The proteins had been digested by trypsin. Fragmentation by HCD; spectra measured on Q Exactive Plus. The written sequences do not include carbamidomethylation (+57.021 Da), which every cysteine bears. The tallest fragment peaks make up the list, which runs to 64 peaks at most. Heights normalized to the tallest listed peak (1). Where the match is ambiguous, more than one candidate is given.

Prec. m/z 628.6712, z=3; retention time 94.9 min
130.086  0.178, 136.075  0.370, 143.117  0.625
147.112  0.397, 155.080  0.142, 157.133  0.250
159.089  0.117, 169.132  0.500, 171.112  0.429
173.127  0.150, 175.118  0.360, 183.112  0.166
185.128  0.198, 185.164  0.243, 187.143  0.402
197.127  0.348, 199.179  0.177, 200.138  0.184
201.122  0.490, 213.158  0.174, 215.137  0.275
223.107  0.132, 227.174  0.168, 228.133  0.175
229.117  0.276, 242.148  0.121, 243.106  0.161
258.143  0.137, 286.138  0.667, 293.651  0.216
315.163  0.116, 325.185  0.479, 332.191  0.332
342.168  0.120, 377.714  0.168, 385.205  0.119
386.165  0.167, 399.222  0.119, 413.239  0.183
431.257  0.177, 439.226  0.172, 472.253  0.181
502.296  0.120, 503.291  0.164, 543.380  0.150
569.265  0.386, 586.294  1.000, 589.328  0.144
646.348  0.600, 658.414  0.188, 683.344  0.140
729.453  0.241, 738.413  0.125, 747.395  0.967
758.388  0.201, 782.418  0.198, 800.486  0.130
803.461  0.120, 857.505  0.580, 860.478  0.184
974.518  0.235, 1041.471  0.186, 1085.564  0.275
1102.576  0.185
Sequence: PVQFNPVQNLTGSAVGQK (firm)
Formula: C83H134N24O26
Theoretical neutral mass: 1882.9901 Da
Matched intensity: 55%
Backbone bonds with an ion: 15 of 17
Measured neutral mass: 1882.992 Da
Specificity: one end was not made by the enzyme
Fragment matches:
147.112 y(1)
332.191 y(3)
431.257 y(4)
502.296 y(5)
589.328 y(6)
646.348 y(7)
747.395 y(8)
860.478 y(9)
974.518 y(10)
1102.576 y(11)
197.127 b(2)
325.185 b(3)
472.253 b(4)
586.294 b(5)
683.344 b(6)
782.418 b(7)
130.086 y(1)-NH3
258.143 y(2)-NH3
315.163 y(3)-NH3
569.265 b(5)-NH3
169.132 a(2)
143.117 internal AV-CO
171.112 internal AV
187.143 internal LT-CO
200.138 internal VQ-CO
215.137 internal LT
228.133 internal VQ
243.106 internal QN
439.226 internal NPVQ